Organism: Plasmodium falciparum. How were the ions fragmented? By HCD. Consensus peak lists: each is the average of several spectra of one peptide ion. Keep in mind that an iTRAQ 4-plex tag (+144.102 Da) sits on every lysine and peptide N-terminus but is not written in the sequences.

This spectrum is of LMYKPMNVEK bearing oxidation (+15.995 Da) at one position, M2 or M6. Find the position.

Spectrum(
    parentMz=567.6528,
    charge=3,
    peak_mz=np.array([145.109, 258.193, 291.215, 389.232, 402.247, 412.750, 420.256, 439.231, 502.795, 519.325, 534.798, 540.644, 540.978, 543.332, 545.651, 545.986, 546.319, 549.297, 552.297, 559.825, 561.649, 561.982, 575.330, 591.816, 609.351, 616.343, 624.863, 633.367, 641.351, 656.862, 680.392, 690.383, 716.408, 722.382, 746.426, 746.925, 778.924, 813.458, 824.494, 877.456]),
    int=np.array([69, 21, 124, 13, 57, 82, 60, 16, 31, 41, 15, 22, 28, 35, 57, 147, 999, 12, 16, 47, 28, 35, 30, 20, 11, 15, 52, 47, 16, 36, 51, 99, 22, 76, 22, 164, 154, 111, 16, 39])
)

The fragment evidence, b4++ at 412.750, y8++ at 656.862 and y6+ at 877.456, agrees with M6 but not with M2. The modification is placed on M6, which gives LMYKPM[Oxidation]NVEK.

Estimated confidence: very high, 99%
Marked peaks: 291.215 y1+, 420.256 y2+, 519.325 y3+, 633.367 y4+, 877.456 y6+, 439.231 y6++, 575.330 y7++, 656.862 y8++, 722.382 y9++, 258.193 b1+, 389.232 b2+, 552.297 b3+, 824.494 b4+, 412.750 b4++, 534.798 b6++, 591.816 b7++, 641.351 b8++, 402.247 y2-H2O+, 616.343 y4-NH3+, 716.408 y5-CH4SO+, 813.458 y6-CH4SO+, 543.332 y7-CH4SO++, 624.863 y8-CH4SO++, 690.383 y9-CH4SO++, 546.319 prec-CH4SO+++, 561.649 prec-H2O+++, 561.982 prec-NH3+++, 145.109 tag ion